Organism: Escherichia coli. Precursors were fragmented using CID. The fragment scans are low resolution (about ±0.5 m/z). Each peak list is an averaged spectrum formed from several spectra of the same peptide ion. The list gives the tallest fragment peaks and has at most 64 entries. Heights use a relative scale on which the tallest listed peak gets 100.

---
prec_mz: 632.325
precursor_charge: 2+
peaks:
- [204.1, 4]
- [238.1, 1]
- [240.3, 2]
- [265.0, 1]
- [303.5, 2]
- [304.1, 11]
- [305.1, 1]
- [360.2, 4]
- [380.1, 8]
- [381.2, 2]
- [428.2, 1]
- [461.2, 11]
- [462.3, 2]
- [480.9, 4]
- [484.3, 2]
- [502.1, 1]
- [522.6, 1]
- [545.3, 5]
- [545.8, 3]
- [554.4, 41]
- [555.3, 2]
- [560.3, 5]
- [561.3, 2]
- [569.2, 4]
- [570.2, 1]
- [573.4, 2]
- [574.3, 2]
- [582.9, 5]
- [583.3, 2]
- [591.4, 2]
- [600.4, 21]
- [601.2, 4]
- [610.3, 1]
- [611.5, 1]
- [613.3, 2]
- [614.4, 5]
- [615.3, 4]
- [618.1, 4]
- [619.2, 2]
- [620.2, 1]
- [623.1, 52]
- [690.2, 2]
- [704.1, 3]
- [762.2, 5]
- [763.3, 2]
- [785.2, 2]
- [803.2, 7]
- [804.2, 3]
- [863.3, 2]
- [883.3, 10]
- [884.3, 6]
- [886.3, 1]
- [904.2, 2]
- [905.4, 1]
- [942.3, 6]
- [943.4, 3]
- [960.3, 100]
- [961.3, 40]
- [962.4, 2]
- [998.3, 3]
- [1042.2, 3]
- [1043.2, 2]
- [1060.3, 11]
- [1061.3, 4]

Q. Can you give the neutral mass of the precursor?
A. Result 1262.635 Da; calc: (m/z − 1.00728) × 2.

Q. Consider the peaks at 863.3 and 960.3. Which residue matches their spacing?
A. Observed difference: 97.0. Matching residue: proline (P). Residue mass: 97.1.

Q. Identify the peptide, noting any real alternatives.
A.
#1 VGM(+15.99)PTMAVTGVGK (0.99)

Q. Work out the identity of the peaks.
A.
y(2)+: 204.1
y(4)+: 360.2
y(5)+: 461.2
y(6)+: 560.3
y(8)+: 762.2
y(9)+: 863.3
y(10)+: 960.3
y(10)++: 480.9
y(11)++: 554.4
y(12)++: 582.9
b(3)+: 304.1
b(7)+: 704.1
b(8)+: 803.2
b(11)+: 1060.3
y(7)-H2O+: 613.3
y(7)-NH3+: 614.4
y(10)-H2O+: 942.3
b(5)-H2O+: 484.3
b(8)-H2O+: 785.2
parent-H2O++: 623.1
y(5)+ iso1: 462.3
y(6)+ iso1: 561.3
y(8)+ iso1: 763.3
b(8)+ iso1: 804.2
b(11)+ iso1: 1061.3

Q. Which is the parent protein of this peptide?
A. 3-hydroxy-5-phosphonooxypentane-2,4-dione thiolase (lsrF, P76143), residues 166 to 178.

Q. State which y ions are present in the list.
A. y2, y4, y5, y6, y8, y9, y10, y11 and y12.

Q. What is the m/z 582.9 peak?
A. For m/z 582.9, the assignment is y(12)++: the last 12 residues (GMPTMAVTGVGK), charge 2+.

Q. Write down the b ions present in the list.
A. b3, b7, b8 and b11.